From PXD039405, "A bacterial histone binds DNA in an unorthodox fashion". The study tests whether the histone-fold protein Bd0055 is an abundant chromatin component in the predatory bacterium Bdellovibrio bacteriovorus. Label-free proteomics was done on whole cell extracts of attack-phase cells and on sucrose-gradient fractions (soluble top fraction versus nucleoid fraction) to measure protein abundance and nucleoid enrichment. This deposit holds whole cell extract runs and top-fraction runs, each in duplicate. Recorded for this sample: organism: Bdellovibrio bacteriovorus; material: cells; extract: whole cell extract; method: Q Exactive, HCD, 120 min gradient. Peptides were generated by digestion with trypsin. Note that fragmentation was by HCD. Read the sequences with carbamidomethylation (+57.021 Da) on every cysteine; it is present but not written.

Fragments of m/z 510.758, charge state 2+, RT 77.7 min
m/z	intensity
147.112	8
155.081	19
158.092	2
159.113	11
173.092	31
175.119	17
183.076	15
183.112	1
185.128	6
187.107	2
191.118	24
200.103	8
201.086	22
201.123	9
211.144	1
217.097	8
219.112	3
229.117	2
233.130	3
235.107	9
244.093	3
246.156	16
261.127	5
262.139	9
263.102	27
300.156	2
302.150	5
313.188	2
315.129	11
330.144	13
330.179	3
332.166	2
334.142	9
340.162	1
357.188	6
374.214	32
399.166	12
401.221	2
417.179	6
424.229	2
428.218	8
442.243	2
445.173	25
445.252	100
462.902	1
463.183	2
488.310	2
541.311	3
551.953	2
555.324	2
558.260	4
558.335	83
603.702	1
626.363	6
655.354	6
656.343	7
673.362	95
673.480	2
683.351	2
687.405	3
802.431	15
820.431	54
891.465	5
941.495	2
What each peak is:
  175.119 y1
  246.156 y2
  374.214 y3
  445.252 y4
  558.335 y5
  673.362 y6
  820.431 y7
  891.465 y8
  201.086 b2
  463.183 b4
  158.092 y1-NH3
  357.188 y3-NH3
  541.311 y5-NH3
  655.354 y6-H2O
  183.076 b2-H2O
  330.144 b3-H2O
  445.173 b4-H2O
  558.260 b5-H2O
  173.092 a2
  185.128 internal LA
  191.118 internal AF-CO
  200.103 internal AQ
  201.123 internal DL-CO
  219.112 internal AF
  229.117 internal DL
  235.107 internal FD-CO
  263.102 internal FD
  300.156 internal DLA
  313.188 internal LAQ
  334.142 internal AFD
Best match: EAFDLAQAR - secure, 99%
Formula: C44H69N13O15 | Calculated monoisotopic mass: 1019.5036 Da | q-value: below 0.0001 | From protein: Uncharacterized protein (B9G79_12915, A0A1Z3NA96) | Protein positions: 238-246 | Protein's organism: Bdellovibrio bacteriovorus | Observed mass: 1019.501 Da | Order not shown by the fragments: none